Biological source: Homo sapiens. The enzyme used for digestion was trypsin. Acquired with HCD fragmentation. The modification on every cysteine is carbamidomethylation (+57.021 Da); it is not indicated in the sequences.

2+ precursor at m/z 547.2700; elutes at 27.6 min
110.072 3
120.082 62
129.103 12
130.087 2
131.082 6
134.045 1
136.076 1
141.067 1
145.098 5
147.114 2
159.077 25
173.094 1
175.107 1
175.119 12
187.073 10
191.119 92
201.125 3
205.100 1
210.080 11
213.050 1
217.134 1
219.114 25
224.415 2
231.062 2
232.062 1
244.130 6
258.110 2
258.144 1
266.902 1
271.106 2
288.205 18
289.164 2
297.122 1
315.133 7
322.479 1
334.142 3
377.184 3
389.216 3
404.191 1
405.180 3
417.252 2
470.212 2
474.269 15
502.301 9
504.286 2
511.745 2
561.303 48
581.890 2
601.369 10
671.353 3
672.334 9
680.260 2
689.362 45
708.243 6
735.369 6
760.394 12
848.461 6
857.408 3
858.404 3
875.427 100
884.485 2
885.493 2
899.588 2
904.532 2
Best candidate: AFDAQSGELR (prob. 0.99)
PTMs: none | Molecular formula: C46H72N14O17 | Calculated mass: 1092.5200 Da | Mass error: +5.0 ppm | Intensity explained: 79% | Bonds covered: 8 of 9 | Protein: WD repeat-containing protein 86 (WDR86, Q86TI4) | Position in protein: 299-308 | Protein's organism: Homo sapiens | Neutral mass: 1092.525 Da
Peaks accounted for: 875.43 y8, 191.12 a2, 120.08 imm. F, 561.30 y5, 689.36 y6, 159.08 DA-CO internal, 219.11 b2, 288.21 y2, 474.27 y4, 760.39 y7, 175.12 y1, 187.07 DA internal, 672.33 y6-NH3, 315.13 DAQ internal, 334.14 b3, 858.40 y8-NH3, 857.41 y8-H2O, 671.35 y6-H2O, 377.18 a4, 405.18 b4, 417.25 y3